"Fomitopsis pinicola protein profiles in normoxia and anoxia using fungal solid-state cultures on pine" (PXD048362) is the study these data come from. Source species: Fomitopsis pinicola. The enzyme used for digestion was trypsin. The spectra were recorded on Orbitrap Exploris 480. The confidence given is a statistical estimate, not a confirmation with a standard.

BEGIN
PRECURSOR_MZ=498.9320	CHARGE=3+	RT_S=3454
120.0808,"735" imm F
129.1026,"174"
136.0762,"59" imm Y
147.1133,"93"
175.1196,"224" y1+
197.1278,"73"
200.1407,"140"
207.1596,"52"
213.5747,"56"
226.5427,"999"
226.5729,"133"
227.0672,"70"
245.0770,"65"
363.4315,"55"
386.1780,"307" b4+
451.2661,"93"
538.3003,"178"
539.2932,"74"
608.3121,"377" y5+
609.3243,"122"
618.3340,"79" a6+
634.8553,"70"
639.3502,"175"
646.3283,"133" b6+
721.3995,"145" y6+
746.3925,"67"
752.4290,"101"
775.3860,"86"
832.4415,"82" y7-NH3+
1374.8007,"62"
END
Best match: RGGDLFQLGVNYR
Probability correct: 90%
PTMs: none
Calculated mass: 1493.7739 Da
Mass error: +0.2 ppm
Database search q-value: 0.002
Source protein: FAD-binding domain-containing protein (FOMPIDRAFT_142547, S8FBC7)
Precursor neutral mass: 1493.774 Da